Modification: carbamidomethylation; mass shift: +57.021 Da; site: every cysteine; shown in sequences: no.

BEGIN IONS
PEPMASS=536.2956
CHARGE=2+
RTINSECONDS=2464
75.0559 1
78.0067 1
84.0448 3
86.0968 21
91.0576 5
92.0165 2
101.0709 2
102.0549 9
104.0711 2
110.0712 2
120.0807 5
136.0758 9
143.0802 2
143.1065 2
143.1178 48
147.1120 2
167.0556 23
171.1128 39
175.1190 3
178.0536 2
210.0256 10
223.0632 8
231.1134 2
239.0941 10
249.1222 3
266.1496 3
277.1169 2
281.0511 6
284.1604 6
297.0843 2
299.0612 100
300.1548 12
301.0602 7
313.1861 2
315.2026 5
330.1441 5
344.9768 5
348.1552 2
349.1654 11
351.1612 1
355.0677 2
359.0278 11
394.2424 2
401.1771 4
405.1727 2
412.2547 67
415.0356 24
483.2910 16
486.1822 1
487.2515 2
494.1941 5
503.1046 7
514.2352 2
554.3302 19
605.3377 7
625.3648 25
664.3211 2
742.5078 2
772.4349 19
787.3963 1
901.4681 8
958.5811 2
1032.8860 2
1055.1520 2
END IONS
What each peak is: 147.11 [y1], 315.20 [y3], 412.25 [y4], 483.29 [y5], 554.33 [y6], 625.36 [y7], 313.19 [y7++], 772.43 [y8], 901.47 [y9], 171.11 [b2], 300.15 [b3], 394.24 [y4-H2O], 143.12 [a2], 143.08 [internal AA], 249.12 [internal EF-CO], 266.15 [internal APP], 277.12 [internal EF], 330.14 [internal EFA-H2O], 348.16 [internal EFA], 84.04 [E-H2O immonium], 86.10 [L/I immonium], 102.05 [E immonium], 120.08 [F immonium]
First choice: GIEFAAAPPAK (confidence 0.99)
Elemental formula: C50H78N12O14; Theoretical neutral mass: 1070.5760 Da; Mass error: +0.6 ppm; Share of listed intensity explained: 52%; Taxon: Synechocystis sp.; Measured neutral mass: 1070.577 Da

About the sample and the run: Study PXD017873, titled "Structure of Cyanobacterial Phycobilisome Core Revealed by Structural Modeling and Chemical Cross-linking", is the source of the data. Organism of origin: Synechocystis sp. PCC 6803 substr. GT-S. Sample conditions: treatment: BS3 chemical cross-linking. Proteins were digested with trypsin. The instrument used was Q Exactive HF.